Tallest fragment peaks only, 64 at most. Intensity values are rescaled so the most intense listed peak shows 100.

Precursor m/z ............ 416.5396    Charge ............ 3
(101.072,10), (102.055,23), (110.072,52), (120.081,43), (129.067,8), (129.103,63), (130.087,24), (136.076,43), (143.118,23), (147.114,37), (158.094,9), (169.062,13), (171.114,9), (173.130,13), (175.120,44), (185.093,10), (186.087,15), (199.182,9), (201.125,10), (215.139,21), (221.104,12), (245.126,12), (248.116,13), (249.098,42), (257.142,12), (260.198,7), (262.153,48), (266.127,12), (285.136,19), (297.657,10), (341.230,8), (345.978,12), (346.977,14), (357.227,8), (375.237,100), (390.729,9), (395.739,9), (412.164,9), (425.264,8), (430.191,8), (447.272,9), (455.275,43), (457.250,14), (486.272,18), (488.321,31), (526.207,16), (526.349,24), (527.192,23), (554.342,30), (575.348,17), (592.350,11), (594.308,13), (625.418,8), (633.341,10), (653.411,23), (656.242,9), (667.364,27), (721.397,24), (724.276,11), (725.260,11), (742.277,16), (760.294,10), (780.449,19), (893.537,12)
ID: QHYDESLLSR (0.99)
PTMs: none; From protein: Small ribosomal subunit protein uS5m (MRPS5, P33759); Organism: Saccharomyces cerevisiae; Termini: one end was not made by the enzyme; Order not shown by the fragments: Q1-H2, Y3-E5
Assignments: 101.072 a1; 102.055 imm E; 110.072 imm H; 136.076 imm Y; 158.094 y1-NH3; 173.130 int SL-CO; 175.120 y1; 201.125 int SL; 245.126 y2-NH3; 248.116 b2-H2O; 249.098 b2-NH3; 262.153 y2; 266.127 b2; 357.227 y3-H2O; 375.237 y3; 412.164 b3-NH3; 488.321 y4; 526.207 b4-H2O; 527.192 b4-NH3; 575.348 y5; 742.277 b6-H2O; 760.294 b6

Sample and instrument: This sample is of Saccharomyces cerevisiae origin. Percoll-gradient purified mitochondria from YPGlyA-grown cells, guanidine lysis, acetone precipitation, tryptic digestion; Evosep One with Orbitrap Exploris 480, DDA positive mode; searches include phosphoadenosine (HKSTY) and phosphorylation variable modifications. The protease here was trypsin. Ion dissociation was performed by HCD.